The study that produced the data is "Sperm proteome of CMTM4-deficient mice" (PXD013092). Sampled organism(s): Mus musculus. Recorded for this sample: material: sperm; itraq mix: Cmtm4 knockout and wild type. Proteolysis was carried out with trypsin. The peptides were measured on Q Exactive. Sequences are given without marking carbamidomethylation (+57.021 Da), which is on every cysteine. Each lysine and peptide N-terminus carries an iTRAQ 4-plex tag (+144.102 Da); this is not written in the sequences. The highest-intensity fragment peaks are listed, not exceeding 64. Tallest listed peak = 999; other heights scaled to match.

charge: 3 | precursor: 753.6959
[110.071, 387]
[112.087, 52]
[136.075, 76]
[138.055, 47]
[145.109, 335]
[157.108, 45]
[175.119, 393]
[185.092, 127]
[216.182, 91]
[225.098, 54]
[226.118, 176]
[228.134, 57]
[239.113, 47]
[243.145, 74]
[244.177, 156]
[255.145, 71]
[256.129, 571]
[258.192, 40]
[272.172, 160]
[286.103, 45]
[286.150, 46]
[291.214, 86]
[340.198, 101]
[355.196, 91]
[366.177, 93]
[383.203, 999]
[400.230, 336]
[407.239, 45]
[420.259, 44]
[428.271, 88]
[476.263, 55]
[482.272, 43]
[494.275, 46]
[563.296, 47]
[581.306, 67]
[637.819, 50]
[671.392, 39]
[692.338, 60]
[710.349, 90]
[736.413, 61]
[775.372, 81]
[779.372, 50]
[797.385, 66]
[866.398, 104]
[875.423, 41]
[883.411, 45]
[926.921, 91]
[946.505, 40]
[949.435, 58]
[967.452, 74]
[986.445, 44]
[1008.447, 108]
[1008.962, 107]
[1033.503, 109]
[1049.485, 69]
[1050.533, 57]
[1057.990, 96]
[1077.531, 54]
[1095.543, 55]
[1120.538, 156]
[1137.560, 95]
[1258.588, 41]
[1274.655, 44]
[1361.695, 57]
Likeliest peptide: VYSSESSTHSGTSFTERPR 0.99
PTMs: only the fixed ones
Precursor error: -1.2 ppm
Intensity explained: 63%
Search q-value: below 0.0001
Source protein: RIKEN cDNA 2810408A11 gene (2810408A11Rik, Q6NSU2)
Protein positions: 113-131
Fragment assignments:
110.071,imm. H
112.087,imm. R-NH3
136.075,imm. Y
145.109,whole tag
157.108,y1-H2O
175.119,y1
216.182,a1
225.098,int. HS
239.113,int. TH
244.177,b1
255.145,y2-NH3
272.172,y2
286.150,int. ER
383.203,int. ERP
407.239,b2
428.271,y3
476.263,b3-H2O
494.275,b3
563.296,b4-H2O
581.306,b4
637.819,y11²⁺
692.338,b5-H2O
710.349,b5
775.372,y14²⁺
779.372,b6-H2O
797.385,b6
866.398,b7-H2O
875.423,y7-NH3
883.411,y16²⁺
926.921,y17²⁺
967.452,b8-H2O
1008.447,y18²⁺
1033.503,y9-NH3
1050.533,y9
1120.538,y10-NH3
1137.560,y10